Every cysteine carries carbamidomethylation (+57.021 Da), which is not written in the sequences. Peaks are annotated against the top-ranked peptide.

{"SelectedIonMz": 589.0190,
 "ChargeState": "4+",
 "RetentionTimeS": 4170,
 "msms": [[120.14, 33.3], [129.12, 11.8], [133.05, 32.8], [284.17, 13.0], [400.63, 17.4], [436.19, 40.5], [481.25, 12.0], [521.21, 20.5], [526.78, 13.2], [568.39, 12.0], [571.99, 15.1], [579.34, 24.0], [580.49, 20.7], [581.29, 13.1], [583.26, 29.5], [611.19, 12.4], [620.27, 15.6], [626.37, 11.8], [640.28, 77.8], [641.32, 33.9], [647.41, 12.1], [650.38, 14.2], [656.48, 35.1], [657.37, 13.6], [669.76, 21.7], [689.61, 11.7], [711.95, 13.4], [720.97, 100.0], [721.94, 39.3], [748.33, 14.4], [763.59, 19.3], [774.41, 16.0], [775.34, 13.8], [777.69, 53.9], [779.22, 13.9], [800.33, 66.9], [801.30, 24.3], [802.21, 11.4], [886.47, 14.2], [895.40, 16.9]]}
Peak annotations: 120.14 is imm. F | 400.63 is y6^2 | 436.19 is y3 | 481.25 is b4-H2O or b12^3 | 583.26 is y4 | 640.28 is y5 | 641.32 is y5 M+1 | 647.41 is b11-H2O^2 | 656.48 is b11^2 | 711.95 is b12-H2O^2 | 720.97 is b12^2 | 777.69 is b13^2 | 800.33 is y6 | 801.30 is y6 M+1 | 895.40 is y7-H2O
Best candidate: M(+15.99)IHTGEKPLQCEICGFTCR
Probability correct: 0.90
Mods: oxidation on M1
Precursor mass error: -0.6 ppm
Intensity explained: 57%
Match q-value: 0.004

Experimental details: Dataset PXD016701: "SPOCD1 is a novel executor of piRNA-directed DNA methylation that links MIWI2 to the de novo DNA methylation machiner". The sample was sourced from Mus musculus. Proteins were subjected to digestion with trypsin. How were the spectra acquired? On Orbitrap Fusion Lumos, using HCD. Expect fragment mass errors of up to 0.5 m/z.